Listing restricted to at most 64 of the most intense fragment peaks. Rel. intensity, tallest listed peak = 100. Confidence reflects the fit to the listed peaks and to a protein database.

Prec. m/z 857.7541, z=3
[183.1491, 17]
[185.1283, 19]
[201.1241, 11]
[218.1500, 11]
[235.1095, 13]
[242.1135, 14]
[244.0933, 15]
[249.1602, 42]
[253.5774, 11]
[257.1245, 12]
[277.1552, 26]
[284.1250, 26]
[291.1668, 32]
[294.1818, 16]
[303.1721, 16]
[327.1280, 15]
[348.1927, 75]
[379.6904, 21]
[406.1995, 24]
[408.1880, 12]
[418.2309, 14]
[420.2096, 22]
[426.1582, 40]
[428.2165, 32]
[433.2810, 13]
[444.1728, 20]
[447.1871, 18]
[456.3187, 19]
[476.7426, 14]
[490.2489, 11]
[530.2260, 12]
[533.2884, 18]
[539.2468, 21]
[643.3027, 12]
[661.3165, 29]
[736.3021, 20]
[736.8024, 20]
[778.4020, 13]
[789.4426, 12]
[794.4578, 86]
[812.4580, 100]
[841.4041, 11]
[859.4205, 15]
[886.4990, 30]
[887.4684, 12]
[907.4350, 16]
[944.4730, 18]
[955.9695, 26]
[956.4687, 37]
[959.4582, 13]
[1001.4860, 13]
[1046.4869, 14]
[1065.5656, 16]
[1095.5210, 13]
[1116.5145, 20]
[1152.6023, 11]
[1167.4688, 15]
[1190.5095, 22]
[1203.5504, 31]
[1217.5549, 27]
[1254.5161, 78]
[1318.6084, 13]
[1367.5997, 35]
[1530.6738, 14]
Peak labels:
  959.4582 y8
  1046.4869 y9 +S
  1217.5549 y11 +GN
  1318.6084 y12 +T
  907.4350 y17^2
  955.9695 y18^2 +P
  661.3165 b6
  1065.5656 b10
  1152.6023 b11 +S
  841.4041 y7-NH3
  643.3027 b6-H2O
  183.1491 a2
  956.4687 y18^2+i
Best hit: IPGEYTPPPLSTTGNSTSMNHLEK 90%
Mods: none; Calculated monoisotopic mass: 2570.2323 Da; Mass error: +3.2 ppm; Matched intensity: 16%; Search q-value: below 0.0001; Protein: RNA-binding protein 44 (Rbm44, Q3V089); Location: 865-888; Organism: Mus musculus; Precursor neutral mass: 2570.240 Da; Residues whose order the peaks leave open: I1-T6, P8-L10, G14-N15, T17-K24

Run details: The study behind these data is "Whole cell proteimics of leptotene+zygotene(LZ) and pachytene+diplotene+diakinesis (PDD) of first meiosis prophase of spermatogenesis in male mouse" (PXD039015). Organism: Mus musculus. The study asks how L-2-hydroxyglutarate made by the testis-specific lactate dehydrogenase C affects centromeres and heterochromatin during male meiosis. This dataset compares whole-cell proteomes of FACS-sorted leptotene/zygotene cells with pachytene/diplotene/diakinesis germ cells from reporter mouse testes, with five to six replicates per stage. The digesting enzyme was trypsin. MS instrument: Q Exactive Plus | fragmentation: HCD.